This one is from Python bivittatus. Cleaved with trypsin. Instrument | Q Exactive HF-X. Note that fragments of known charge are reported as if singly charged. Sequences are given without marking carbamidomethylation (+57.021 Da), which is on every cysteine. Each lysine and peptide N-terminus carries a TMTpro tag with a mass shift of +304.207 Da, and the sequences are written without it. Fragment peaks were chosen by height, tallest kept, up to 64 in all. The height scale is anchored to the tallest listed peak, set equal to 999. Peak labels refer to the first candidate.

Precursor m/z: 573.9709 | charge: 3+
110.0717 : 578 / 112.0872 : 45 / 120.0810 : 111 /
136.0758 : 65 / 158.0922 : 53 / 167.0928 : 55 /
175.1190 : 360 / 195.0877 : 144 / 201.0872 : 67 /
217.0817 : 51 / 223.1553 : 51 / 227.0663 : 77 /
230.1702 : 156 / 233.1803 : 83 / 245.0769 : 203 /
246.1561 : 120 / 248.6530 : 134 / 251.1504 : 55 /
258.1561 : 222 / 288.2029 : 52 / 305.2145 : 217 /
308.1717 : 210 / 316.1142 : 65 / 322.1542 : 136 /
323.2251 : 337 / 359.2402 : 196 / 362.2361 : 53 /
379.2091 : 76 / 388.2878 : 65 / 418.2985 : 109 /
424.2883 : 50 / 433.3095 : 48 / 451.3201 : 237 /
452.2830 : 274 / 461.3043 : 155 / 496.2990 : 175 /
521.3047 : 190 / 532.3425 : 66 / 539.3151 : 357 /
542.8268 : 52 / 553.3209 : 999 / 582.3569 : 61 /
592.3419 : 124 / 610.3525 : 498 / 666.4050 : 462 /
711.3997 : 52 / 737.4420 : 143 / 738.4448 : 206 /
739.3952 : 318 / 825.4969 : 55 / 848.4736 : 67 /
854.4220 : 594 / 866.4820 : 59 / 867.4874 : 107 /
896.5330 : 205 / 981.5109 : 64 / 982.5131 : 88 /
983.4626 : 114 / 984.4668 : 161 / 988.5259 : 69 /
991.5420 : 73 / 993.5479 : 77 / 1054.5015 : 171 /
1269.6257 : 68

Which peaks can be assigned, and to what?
{"110.0717": "imm(H)", "112.0872": "imm(R-NH3)", "120.0810": "imm(F)", "158.0922": "y1-NH3", "167.0928": "internal GH-CO", "175.1190": "y1", "195.0877": "internal GH", "201.0872": "internal AE", "217.0817": "internal ED-CO", "223.1553": "internal HI-CO", "227.0663": "internal ED-H2O", "245.0769": "internal ED", "246.1561": "y2", "248.6530": "y4++", "251.1504": "internal HI", "305.2145": "tag ion", "308.1717": "internal LGH", "316.1142": "internal AED", "359.2402": "y3", "379.2091": "internal ALGH", "424.2883": "a1", "452.2830": "b1", "496.2990": "y4", "521.3047": "b2-H2O", "539.3151": "b2", "553.3209": "y5", "582.3569": "a3", "592.3419": "b3-H2O", "610.3525": "b3", "666.4050": "y6", "711.3997": "a4", "737.4420": "y7", "739.3952": "b4", "848.4736": "y8-H2O", "854.4220": "b5", "866.4820": "y8", "981.5109": "y9", "983.4626": "b6", "1054.5015": "b7"}

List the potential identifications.
1. FSAEDEALGHIAR (99%)

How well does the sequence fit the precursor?
The calculated m/z is 573.9710, so the error is -0.2 ppm.

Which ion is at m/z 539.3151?
Assignment for m/z 539.3151: b2, i.e. the first 2 residues (FS), charge 1+.

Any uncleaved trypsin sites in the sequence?
Zero.

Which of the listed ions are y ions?
y1, y2, y3, y4, y5, y6, y7, y8 and y9.